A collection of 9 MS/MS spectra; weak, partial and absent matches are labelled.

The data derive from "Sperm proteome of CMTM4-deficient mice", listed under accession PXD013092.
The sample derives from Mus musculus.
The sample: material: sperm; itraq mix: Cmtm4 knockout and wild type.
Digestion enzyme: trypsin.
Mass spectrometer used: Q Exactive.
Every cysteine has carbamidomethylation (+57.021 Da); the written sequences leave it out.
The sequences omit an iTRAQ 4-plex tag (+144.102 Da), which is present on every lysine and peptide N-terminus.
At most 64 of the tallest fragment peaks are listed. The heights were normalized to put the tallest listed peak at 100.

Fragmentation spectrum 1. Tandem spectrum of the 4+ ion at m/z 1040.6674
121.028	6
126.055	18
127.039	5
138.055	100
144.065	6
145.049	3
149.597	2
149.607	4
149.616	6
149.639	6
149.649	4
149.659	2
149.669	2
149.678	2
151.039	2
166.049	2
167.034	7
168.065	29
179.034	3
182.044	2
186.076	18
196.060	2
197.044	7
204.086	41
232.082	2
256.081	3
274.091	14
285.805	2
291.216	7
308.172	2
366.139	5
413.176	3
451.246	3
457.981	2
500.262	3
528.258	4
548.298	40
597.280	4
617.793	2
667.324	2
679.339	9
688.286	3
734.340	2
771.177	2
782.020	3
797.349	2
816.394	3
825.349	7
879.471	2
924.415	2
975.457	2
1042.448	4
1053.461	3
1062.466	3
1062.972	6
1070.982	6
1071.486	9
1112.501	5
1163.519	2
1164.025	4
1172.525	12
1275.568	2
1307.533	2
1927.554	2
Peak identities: 291.216 is y1 +K; 451.246 is y2 +C; 548.298 is y3 +P; 679.339 is y4 +M; 816.394 is y5 +H; 308.172 is b1 +Y; 528.258 is b3 +GY; 688.286 is b4 +C; 825.349 is b5 +H; 413.176 is b5(2+); 924.415 is b6 +V; 1053.461 is b7 +E; 797.349 is b12(2+); 1071.486 is y8-17; 500.262 is a3; 138.055 is ox HexNAc fragment; 144.065 is ox HexNAc fragment; 168.065 is ox HexNAc-2H2O; 186.076 is ox HexNAc-H2O; 204.086 is ox HexNAc; 274.091 is ox NeuAc-H2O; 366.139 is ox HexHexNAc; 782.020 is Y1(3+); 1070.982 is Y0(2+); 1172.525 is Y1(2+)
Interpretation: YGYCHVENGTHMPCK carrying about 2019 Da of N-glycan of unsettled composition (prob. 90%)
Measured neutral mass: 4158.640 Da

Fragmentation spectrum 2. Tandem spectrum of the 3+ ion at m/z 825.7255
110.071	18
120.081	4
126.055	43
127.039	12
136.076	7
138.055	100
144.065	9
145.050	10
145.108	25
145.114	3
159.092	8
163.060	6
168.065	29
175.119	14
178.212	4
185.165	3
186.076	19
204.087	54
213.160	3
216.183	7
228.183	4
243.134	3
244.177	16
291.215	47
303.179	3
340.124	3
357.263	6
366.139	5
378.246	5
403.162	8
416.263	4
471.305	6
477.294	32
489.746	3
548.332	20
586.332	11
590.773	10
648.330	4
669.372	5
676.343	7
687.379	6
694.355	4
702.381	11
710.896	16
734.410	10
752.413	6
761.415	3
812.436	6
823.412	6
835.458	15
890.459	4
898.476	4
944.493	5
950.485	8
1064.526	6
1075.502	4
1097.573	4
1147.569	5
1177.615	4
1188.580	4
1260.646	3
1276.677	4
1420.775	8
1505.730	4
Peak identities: 291.215 is y1 +K; 477.294 is y2 +W; 548.332 is y3 +A; 734.410 is y4 +W; 835.458 is y5 +T; 950.485 is y6 +D; 1064.526 is y7 +N; 1177.615 is y8 +I; 244.177 is b1 +V; 357.263 is b2 +I; 471.305 is b3 +N; 586.332 is b4 +D; 687.379 is b5 +T; 944.493 is b7 +WA; 669.372 is b5-18; 216.183 is a1; 138.055 is ox HexNAc fragment; 144.065 is ox HexNAc fragment; 168.065 is ox HexNAc-2H2O; 186.076 is ox HexNAc-H2O; 204.087 is ox HexNAc; 366.139 is ox HexHexNAc; 710.896 is Y0(2+); 812.436 is Y1(2+); 1420.775 is Y0; 403.162 is DTW internal; 159.092 is imm. W; 145.108 is cleaved tag
Interpretation: VIN[Glycan:HexNAc2Hex4]DTWAWK (prob. 90%)
Calculated monoisotopic mass: 2474.1455 Da
Measured neutral mass: 2474.155 Da
Residues the ladder does not order: none

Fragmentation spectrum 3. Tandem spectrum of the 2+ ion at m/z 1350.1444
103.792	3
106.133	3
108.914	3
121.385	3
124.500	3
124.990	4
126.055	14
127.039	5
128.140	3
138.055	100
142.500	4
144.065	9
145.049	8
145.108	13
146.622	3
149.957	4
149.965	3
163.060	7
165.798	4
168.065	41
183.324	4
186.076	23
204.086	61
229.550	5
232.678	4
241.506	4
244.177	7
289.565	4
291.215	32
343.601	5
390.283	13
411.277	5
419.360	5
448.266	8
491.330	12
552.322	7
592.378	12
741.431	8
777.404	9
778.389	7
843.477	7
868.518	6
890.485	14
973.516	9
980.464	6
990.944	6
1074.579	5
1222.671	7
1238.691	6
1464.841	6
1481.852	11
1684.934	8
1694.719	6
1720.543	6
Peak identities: 291.215 is y1 +K; 390.283 is y2 +V; 491.330 is y3 +T; 592.378 is y4 +T; 1238.691 is y10; 244.177 is b1 +V; 448.266 is b3 +FG; 777.404 is b6 +SQN; 890.485 is b7 +L; 973.516 is b8-18; 1074.579 is b9-18; 138.055 is ox HexNAc fragment; 144.065 is ox HexNAc fragment; 168.065 is ox HexNAc-2H2O; 186.076 is ox HexNAc-H2O; 204.086 is ox HexNAc; 741.431 is Y0(2+); 1481.852 is Y0; 1684.934 is Y1; 145.108 is cleaved tag
Interpretation: VFGSQN[Glycan:HexNAc2Hex5]LTTVK as its M+1 isotope (prob. 90%)
Calculated monoisotopic mass: 2697.2722 Da
Measured neutral mass: 2698.274 Da (M+1 peak)
Residues the ladder does not order: F2-G3, S4-N6

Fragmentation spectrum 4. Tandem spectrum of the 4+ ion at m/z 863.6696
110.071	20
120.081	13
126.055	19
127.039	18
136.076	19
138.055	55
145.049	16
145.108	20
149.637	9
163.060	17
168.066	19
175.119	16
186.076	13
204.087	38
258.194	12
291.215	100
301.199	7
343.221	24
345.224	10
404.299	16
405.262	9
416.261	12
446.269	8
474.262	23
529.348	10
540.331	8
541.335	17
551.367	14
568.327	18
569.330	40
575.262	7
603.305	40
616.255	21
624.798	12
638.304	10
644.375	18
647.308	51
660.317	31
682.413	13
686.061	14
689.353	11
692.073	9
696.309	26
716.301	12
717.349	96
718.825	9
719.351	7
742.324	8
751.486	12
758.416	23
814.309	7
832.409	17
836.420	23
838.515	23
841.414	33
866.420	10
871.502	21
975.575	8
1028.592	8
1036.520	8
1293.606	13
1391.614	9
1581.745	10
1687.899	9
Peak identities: no ion series assigned
Interpretation: unassigned
Measured neutral mass: 3450.649 Da

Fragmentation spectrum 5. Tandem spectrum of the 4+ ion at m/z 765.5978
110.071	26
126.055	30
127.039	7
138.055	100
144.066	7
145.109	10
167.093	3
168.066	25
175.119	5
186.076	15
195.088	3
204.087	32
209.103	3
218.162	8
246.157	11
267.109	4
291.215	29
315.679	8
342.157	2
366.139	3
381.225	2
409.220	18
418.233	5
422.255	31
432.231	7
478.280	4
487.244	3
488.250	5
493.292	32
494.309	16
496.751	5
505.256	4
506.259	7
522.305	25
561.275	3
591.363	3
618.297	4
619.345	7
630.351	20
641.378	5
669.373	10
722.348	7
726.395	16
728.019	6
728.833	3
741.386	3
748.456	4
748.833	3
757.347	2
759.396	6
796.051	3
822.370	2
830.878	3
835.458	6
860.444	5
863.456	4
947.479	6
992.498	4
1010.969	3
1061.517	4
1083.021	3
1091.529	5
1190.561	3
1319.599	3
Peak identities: no ion series assigned
Interpretation: unidentified
Measured neutral mass: 3058.362 Da

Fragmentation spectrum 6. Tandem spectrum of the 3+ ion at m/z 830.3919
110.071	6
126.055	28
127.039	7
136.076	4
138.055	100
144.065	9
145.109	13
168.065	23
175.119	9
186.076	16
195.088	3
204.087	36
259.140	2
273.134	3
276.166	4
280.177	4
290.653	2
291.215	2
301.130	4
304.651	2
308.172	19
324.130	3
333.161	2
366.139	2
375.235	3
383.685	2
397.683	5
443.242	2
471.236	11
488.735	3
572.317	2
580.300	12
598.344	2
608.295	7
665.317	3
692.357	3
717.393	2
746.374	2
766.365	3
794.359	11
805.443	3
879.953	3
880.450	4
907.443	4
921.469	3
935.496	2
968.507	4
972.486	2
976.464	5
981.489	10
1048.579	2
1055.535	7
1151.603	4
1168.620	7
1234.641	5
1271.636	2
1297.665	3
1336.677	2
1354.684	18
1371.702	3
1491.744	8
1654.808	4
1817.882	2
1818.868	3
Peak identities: 175.119 is y1 +R; 276.166 is y2 +T; 375.235 is y3 +V; 1151.603 is y10; 308.172 is b1 +Y; 471.236 is b2 +Y; 608.295 is b3 +H; 304.651 is b3(2+); 665.317 is b4 +G; 333.161 is b4(2+); 794.359 is b5 +E; 397.683 is b5(2+); 907.443 is b6 +L; 259.140 is y2-17; 1271.636 is y11-17; 976.464 is b7-18; 488.735 is b7-18(2+); 280.177 is a1; 443.242 is a2; 580.300 is a3; 766.365 is a5; 138.055 is ox HexNAc fragment; 144.065 is ox HexNAc fragment; 168.065 is ox HexNAc-2H2O; 186.076 is ox HexNAc-H2O; 204.087 is ox HexNAc; 366.139 is ox HexHexNAc; 879.953 is Y0(2+); 981.489 is Y1(2+); 195.088 is HG internal; 273.134 is YH-28 internal; 301.130 is YH internal; 324.130 is HGE internal; 110.071 is imm. H; 136.076 is imm. Y; 145.109 is cleaved tag; 880.450 is Y0(2+)+i
Interpretation: YYHGELSYLN[Glycan:HexNAc2Hex2]VTR (prob. 90%)
Calculated monoisotopic mass: 2488.1503 Da
Measured neutral mass: 2488.154 Da
Residues the ladder does not order: S7-N10

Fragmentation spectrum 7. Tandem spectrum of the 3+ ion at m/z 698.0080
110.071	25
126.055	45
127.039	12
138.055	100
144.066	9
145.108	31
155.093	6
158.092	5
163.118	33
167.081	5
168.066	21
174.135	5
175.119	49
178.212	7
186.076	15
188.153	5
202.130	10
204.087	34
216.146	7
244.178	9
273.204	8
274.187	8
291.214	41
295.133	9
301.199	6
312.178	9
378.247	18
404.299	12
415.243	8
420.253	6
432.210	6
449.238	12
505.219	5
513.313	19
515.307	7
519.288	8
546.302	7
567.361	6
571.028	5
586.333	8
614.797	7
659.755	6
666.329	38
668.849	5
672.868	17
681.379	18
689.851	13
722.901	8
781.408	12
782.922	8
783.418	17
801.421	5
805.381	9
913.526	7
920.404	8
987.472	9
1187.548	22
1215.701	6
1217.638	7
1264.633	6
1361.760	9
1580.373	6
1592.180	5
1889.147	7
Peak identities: 175.119 is y1 +R; 312.178 is y2 +H; 449.238 is y3 +H; 202.130 is b1 +G; 301.199 is b2 +V; 415.243 is b3 +N; 913.526 is b8; 158.092 is y1-17; 432.210 is y3-17; 783.418 is b7-17; 174.135 is a1; 273.204 is a2; 138.055 is ox HexNAc fragment; 144.066 is ox HexNAc fragment; 168.066 is ox HexNAc-2H2O; 186.076 is ox HexNAc-H2O; 204.087 is ox HexNAc; 681.379 is Y0(2+); 782.922 is Y1(2+); 1361.760 is Y0; 110.071 is imm. H; 145.108 is cleaved tag
Interpretation: GVN[Glycan:HexNAc2Hex2]GSQLLHHR (prob. 90%)
Calculated monoisotopic mass: 2091.0090 Da
Measured neutral mass: 2091.002 Da
Residues the ladder does not order: G4-L8

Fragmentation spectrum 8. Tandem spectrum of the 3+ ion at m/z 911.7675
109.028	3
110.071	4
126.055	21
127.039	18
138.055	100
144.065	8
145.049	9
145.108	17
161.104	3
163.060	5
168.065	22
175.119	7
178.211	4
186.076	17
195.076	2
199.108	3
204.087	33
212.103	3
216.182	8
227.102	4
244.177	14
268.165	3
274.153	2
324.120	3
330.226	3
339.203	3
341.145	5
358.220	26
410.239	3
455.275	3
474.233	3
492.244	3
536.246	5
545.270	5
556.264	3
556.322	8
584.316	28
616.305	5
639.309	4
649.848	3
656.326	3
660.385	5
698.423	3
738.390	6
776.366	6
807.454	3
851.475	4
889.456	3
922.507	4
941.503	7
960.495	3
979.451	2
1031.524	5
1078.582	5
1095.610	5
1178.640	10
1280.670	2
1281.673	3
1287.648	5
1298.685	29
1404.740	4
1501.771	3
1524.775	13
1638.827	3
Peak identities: no ion series assigned
Interpretation: no reliable match
Measured neutral mass: 2732.281 Da

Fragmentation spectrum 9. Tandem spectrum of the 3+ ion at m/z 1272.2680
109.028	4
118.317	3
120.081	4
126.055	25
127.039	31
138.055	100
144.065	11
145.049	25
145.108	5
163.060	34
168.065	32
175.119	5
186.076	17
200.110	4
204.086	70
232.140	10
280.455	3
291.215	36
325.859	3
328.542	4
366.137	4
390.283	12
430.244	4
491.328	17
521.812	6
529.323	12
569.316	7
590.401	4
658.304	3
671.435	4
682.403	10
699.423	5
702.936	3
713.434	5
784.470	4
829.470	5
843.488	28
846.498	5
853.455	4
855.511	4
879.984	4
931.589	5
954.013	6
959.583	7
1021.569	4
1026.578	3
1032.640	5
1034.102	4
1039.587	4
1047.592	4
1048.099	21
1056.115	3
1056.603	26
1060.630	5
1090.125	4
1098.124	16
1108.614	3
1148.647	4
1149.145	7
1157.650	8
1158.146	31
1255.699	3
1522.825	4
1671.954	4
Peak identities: 291.215 is y1 +K; 390.283 is y2 +V; 491.328 is y3 +T; 590.401 is y4 +V; 529.323 is b3 +RVE; 699.423 is b5 +GL; 846.498 is b6 +F; 959.583 is b7 +L; 1060.630 is b8 +T; 1522.825 is b13; 569.316 is b4-17; 682.403 is b5-17; 829.470 is b6-17; 521.812 is b8-18(2+); 853.455 is b15-17(2+); 671.435 is a5; 931.589 is a7; 1032.640 is a8; 138.055 is ox HexNAc fragment; 144.065 is ox HexNAc fragment; 168.065 is ox HexNAc-2H2O; 186.076 is ox HexNAc-H2O; 204.086 is ox HexNAc; 366.137 is ox HexHexNAc; 1056.603 is Y0(2+); 1158.146 is Y1(2+); 120.081 is imm. F; 145.108 is cleaved tag
Interpretation: RVEGLFLTFSGGN[Glycan:HexNAc2Hex8]VTVK (prob. 90%)
Calculated monoisotopic mass: 3813.7796 Da
Measured neutral mass: 3813.782 Da
Residues the ladder does not order: R1-E3, G4-L5, F9-N13